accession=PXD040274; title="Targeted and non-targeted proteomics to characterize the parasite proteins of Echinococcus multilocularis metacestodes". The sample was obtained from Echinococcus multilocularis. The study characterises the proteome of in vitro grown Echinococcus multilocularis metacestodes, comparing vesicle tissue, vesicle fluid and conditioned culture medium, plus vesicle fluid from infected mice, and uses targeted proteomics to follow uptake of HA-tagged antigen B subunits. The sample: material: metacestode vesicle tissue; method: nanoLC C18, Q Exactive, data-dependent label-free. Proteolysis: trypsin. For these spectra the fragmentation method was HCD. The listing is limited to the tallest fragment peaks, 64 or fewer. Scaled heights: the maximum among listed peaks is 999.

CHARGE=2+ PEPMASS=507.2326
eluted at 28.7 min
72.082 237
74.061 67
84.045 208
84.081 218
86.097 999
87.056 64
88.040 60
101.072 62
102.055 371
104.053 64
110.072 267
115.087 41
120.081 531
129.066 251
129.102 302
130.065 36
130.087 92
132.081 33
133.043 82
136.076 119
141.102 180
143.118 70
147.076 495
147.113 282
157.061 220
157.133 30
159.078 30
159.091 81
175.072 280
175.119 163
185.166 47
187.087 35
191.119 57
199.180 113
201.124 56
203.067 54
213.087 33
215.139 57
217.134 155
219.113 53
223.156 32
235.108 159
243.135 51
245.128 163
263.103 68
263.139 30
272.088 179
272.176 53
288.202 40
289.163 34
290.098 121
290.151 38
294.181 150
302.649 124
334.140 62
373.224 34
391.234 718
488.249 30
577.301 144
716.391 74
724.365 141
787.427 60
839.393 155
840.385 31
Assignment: SSDFADPFK
Certainty: confident
Next best: none
Modified residues: none; Chemical formula: C46H64N10O16; Calculated monoisotopic mass: 1012.4502 Da; Intensity explained: 45%; Bond coverage: 6 of 8; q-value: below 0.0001; Protein: ADP-ribosylhydrolase ARH3 (EmuJ_001181500, A0A068Y1A1); Protein's organism: Echinococcus multilocularis; Residues the ladder does not order: A5-D6
Annotated peaks:
- 147.113: y1
- 294.181: y2
- 391.234: y3
- 577.301: y5
- 724.365: y6
- 839.393: y7
- 175.072: b2
- 290.098: b3
- 129.102: y1-18
- 130.087: y1-17
- 373.224: y3-18
- 488.249: y4-18
- 157.061: b2-18
- 272.088: b3-18
- 147.076: a2
- 334.140: int. DFA
- 84.081: imm K-17
- 88.040: imm D
- 120.081: imm F